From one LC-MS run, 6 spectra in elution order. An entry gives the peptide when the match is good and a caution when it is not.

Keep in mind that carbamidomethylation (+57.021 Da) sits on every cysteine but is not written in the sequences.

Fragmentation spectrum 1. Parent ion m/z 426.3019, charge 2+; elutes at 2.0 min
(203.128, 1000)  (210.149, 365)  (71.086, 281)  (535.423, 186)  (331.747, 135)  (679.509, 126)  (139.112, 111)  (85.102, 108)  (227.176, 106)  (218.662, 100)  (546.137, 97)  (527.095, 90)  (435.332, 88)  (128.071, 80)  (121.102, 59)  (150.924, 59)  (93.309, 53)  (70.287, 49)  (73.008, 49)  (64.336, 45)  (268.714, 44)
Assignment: no confident match
Neutral mass: 850.589 Da

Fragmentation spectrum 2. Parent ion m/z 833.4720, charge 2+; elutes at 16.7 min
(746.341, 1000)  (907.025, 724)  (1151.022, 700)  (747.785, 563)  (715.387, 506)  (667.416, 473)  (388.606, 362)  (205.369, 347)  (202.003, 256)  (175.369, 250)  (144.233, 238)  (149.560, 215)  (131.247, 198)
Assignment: KINTPLLNYSFISR
Assignment confidence: long shot, 35%
Neutral mass: 1664.929 Da
Interpreted peaks: 667.416 [b6]

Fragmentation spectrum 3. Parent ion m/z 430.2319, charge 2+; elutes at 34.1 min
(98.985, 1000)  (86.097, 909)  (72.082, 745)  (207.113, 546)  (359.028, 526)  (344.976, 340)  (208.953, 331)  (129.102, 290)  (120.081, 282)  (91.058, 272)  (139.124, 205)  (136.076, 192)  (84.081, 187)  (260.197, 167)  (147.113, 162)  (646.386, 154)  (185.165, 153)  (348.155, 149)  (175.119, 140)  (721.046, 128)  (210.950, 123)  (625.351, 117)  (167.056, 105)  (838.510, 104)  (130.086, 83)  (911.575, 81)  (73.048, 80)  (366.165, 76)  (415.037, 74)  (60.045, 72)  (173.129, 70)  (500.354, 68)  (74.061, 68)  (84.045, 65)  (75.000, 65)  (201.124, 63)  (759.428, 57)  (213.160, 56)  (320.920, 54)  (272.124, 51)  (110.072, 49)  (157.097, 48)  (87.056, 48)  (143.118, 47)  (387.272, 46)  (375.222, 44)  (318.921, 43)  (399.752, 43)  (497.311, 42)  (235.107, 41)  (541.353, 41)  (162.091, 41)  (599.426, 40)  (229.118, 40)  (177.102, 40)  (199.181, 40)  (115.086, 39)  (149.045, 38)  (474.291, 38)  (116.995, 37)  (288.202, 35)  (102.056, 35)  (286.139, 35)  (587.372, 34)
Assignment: unknown
Neutral mass: 858.449 Da

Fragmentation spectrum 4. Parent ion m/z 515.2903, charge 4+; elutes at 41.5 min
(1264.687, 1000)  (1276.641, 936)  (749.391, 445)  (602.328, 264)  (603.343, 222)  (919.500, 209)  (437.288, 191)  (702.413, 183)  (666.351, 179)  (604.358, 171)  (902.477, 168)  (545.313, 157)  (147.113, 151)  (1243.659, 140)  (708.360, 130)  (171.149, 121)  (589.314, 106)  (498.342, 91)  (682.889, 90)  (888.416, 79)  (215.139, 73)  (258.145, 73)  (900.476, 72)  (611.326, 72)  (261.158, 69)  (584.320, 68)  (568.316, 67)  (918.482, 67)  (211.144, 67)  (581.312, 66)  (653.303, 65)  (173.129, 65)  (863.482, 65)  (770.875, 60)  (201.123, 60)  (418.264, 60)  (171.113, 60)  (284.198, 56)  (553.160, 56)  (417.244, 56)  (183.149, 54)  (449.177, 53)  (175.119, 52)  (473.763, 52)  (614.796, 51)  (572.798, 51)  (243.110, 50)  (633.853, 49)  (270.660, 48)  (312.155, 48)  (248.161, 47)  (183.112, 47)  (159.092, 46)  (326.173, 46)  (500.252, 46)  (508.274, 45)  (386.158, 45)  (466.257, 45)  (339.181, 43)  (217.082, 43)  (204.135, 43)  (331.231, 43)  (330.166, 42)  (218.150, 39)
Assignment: HEHVTSKVPLDIVGNAITK
Assignment confidence: very likely, 85%
Organism: Candida albicans
Neutral mass: 2057.132 Da
Residues the ladder does not order: H1-V8, L10-D11, G14-I17
Interpreted peaks: 603.343 [y6], 702.413 [y7], 147.113 [y1], 1243.659 [b11], 900.476 [b8-H2O], 918.482 [b8], 248.161 [y2], 508.274 [b9++], 386.158 [b3-H2O], 339.181 [b9+++]

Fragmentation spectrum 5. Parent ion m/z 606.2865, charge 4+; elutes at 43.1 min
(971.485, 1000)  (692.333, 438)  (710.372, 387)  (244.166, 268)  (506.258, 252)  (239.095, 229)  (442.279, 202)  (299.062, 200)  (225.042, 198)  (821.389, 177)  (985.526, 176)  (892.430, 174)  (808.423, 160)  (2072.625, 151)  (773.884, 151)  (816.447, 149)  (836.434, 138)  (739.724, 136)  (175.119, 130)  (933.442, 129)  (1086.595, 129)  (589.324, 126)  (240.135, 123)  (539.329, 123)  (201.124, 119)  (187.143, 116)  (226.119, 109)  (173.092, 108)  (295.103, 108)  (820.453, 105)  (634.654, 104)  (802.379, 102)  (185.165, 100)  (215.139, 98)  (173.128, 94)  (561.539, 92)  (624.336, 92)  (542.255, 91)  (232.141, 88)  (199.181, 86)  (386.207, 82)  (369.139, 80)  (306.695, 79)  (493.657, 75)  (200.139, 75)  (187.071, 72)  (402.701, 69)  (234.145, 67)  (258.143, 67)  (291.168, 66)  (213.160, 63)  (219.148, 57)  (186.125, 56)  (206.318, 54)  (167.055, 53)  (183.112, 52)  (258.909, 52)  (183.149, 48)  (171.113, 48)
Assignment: KQEAMDKLEQEEAAEWSQGSK
Assignment confidence: very likely, 90%
Organism: Candida albicans
Neutral mass: 2421.117 Da
Residues the ladder does not order: K1-E3, A4-A13, S17-Q18, S20-K21
Interpreted peaks: 692.333 [y6], 506.258 [y5], 821.389 [y7], 892.430 [y8], 240.135 [b2-NH3], 386.207 [b3], 234.145 [y2], 291.168 [y3]

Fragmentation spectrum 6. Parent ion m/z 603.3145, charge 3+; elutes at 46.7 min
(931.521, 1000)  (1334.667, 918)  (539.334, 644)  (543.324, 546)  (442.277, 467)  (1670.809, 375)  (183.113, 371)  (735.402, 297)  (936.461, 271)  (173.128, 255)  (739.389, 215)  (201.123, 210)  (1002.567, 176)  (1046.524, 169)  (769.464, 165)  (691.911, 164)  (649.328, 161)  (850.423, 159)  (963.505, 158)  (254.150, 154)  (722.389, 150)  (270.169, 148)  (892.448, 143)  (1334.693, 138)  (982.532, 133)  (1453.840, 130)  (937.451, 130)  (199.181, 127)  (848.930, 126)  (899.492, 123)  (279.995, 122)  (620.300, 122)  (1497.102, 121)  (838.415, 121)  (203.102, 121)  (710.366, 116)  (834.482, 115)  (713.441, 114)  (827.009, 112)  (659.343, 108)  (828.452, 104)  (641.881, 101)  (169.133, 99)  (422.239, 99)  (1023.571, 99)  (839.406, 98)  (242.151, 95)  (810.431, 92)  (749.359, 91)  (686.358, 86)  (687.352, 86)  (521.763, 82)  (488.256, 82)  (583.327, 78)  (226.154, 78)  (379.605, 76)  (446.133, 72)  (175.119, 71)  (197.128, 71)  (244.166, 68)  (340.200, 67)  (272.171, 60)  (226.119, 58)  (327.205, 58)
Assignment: unknown
Neutral mass: 1806.922 Da

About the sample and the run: The sample under study is from Candida albicans. Glass-bead lysis, then 12% SDS-PAGE with 8 gel fractions per lane and in-gel tryptic digestion. C18 nanoLC with a 92 min gradient on a Q Exactive, DDA top-10 HCD. Reinjections used exclusion lists of the most abundant peptides. Conditions of this sample: strain: T0; genotype: wild type; material: cells; medium: YPD; time: exponential phase (OD 1.0-1.5). Digested with trypsin. Analysis was carried out on Q Exactive.